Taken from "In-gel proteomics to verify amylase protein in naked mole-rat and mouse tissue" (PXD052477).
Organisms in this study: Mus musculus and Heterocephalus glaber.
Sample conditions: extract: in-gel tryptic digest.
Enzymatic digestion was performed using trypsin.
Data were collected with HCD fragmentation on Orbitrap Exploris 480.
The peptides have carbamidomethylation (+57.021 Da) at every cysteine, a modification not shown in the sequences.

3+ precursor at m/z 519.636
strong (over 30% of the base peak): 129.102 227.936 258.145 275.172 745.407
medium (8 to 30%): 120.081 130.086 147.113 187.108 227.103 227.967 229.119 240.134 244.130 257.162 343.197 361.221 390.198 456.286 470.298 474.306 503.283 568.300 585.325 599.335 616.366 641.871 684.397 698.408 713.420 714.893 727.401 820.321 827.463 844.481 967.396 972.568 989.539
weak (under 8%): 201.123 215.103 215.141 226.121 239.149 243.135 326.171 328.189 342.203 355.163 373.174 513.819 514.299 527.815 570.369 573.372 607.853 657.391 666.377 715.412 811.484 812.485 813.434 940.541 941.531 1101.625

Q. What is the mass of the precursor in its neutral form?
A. A neutral mass of 1555.886 Da follows from (m/z − 1.00728) × 3.

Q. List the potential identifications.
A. KDVLEKVELLDQK - near certain

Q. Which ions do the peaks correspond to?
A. y1-H2O at 129.102, y2-NH3 at 258.145, y2 at 275.172, y6 at 745.407, y2-H2O at 257.162, b5 at 585.325, y5 at 616.366, y4 at 503.283, y7 at 844.481, y3 at 390.198, y12(2+) at 714.893, b6 at 713.420, y1 at 147.113, y1-NH3 at 130.086, internal DV-CO at 187.108, b11(2+) at 641.871, y8 at 972.568, y6-H2O at 727.401, b3 at 343.197, internal VE at 229.119, b5-NH3 at 568.300, y5-NH3 at 599.335, y7-NH3 at 827.463, b2 at 244.130, internal VLEK at 470.298, b2-NH3 at 227.103, b4 at 456.286, internal DV at 215.103, internal DVL at 328.189, internal VLE at 342.203, y3-NH3 at 373.174, y10(2+) at 607.853, y9 at 1101.625, b8 at 941.531, b9(2+) at 527.815, internal VE-CO at 201.123, b7 at 812.485, y4-H2O(2+) at 243.135, y11(2+) at 657.391, b3-NH3 at 326.171, b2-H2O at 226.121

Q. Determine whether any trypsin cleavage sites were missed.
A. 2: after K1 and K6.

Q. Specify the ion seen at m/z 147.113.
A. The identity of the m/z 147.113 peak is y1: the last residue (K), charge 1+.

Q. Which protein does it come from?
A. PRKCA-binding protein (Pick1, G5AYS3, Heterocephalus glaber), residues 313 to 325.

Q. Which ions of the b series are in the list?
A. b2, b3, b4, b5, b6, b7, b8, b9 and b11.